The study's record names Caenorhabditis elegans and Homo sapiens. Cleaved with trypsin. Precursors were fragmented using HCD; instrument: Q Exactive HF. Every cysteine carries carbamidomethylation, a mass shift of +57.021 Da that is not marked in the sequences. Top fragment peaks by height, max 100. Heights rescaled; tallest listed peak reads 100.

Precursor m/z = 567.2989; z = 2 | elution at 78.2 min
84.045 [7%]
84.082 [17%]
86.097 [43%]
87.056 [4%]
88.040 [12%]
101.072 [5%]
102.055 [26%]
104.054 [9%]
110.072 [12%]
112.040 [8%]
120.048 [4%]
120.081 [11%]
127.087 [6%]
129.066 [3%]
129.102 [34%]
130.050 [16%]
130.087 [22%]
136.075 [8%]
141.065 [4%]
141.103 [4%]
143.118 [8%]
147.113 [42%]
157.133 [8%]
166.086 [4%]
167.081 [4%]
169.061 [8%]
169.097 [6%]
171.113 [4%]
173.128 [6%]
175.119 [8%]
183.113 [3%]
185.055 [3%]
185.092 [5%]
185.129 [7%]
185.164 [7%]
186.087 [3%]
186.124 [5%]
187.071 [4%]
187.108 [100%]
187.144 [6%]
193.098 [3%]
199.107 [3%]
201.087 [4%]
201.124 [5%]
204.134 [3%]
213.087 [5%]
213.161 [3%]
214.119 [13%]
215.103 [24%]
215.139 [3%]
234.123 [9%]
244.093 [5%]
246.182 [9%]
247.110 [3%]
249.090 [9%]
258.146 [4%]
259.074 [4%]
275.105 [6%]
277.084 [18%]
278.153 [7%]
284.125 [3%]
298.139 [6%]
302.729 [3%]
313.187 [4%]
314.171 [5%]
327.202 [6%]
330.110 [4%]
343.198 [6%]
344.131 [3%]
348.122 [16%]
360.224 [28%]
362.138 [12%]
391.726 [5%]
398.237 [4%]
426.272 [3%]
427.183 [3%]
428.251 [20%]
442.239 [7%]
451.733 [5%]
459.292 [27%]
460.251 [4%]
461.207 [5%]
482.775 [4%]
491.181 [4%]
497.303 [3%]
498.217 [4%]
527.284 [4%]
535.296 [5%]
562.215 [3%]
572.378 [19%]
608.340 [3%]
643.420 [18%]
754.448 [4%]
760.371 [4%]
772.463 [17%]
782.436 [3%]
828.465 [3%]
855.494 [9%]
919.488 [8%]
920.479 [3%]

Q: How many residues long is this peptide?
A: Residue count: 10.

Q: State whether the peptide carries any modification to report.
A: Yes, namely oxidation on M3.

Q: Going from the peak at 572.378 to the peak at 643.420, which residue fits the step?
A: Gap: 71.042 | Match: alanine (A) | Residue mass: 71.037

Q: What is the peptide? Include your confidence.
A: DVM[Oxidation]EAIVNVK
Estimated probability: 0.99

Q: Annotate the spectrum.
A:
* 84.045 = imm. E-H2O
* 84.082 = imm. K-NH3
* 86.097 = imm. L/I
* 87.056 = imm. N
* 88.040 = a1
* 102.055 = imm. E
* 104.054 = imm. M
* 129.102 = y1-H2O
* 130.087 = y1-NH3
* 147.113 = y1
* 157.133 = internal AI-CO
* 185.129 = internal AI
* 185.164 = internal IV-CO
* 186.124 = internal VN-CO
* 187.108 = a2
* 201.087 = internal EA
* 213.161 = internal IV
* 214.119 = internal VN
* 215.103 = b2
* 246.182 = y2
* 247.110 = internal VM[Oxidation]
* 249.090 = internal M[Oxidation]E-CO
* 259.074 = internal M[Oxidation]E-H2O
* 277.084 = internal M[Oxidation]E
* 298.139 = b3-CH4SO
* 313.187 = internal VNV
* 314.171 = internal EAI
* 327.202 = internal IVN
* 330.110 = internal M[Oxidation]EA-H2O
* 343.198 = y3-NH3
* 344.131 = b3-H2O
* 348.122 = internal M[Oxidation]EA
* 360.224 = y3
* 362.138 = b3
* 398.237 = internal AIVN
* 426.272 = internal IVNV
* 427.183 = b4-CH4SO
* 428.251 = y8-CH4SO²⁺
* 451.733 = y8-NH3²⁺
* 459.292 = y4
* 460.251 = y8²⁺
* 461.207 = internal M[Oxidation]EAI
* 491.181 = b4
* 498.217 = b5-CH4SO
* 535.296 = prec-CH4SO²⁺
* 562.215 = b5
* 572.378 = y5
* 643.420 = y6
* 754.448 = y7-H2O
* 772.463 = y7
* 855.494 = y8-CH4SO
* 919.488 = y8

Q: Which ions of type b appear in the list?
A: b2, b3, b4 and b5.